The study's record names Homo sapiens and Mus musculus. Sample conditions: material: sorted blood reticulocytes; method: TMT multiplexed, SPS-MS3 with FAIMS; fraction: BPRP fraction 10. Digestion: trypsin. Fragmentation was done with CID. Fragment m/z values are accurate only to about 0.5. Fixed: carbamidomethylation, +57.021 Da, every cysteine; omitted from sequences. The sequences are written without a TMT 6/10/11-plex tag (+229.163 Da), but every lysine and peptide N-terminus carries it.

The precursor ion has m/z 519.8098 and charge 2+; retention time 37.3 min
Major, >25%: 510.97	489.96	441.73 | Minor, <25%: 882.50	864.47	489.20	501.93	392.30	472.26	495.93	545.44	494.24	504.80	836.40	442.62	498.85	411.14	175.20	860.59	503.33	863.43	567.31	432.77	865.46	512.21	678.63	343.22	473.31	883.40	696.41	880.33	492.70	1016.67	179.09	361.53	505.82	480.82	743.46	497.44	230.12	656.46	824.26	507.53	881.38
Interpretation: no peptide assigned
Measured neutral mass: 1037.605 Da